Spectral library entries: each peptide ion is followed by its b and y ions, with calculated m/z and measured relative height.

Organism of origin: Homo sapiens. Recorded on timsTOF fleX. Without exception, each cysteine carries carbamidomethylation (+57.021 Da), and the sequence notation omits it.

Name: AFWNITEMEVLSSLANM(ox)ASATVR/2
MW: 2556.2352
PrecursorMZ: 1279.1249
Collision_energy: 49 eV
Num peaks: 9
862.41 94 b7
865.42 69 y8
936.46 21 y9
993.45 100 b8
1049.54 25 y10
1122.49 62 b9
1136.57 19 y11
1223.60 54 y12
1336.69 44 y13

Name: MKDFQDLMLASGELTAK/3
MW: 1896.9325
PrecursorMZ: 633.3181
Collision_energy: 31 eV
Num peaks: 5
765.32 21 b6
878.41 89 b7
889.50 96 y9
1009.45 100 b8
1020.54 49 y10

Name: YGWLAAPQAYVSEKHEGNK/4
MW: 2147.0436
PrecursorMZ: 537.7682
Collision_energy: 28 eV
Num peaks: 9
743.87 25 y13^2+
759.38 20 b7
841.42 65 y7
887.44 100 b8
928.45 100 y8
944.45 64 b17^2+
958.48 44 b9
1027.52 53 y9
1261.62 24 y11

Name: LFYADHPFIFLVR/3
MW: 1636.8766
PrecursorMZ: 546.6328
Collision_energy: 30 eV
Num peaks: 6
844.40 15 b7
891.55 100 y7
991.47 21 b8
1028.60 48 y8
1104.55 13 b9
1143.63 31 y9

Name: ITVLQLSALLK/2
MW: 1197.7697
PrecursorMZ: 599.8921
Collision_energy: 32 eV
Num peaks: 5
885.58 83 y8
939.59 67 b9
984.65 100 y9
1052.67 29 b10
1085.69 24 y10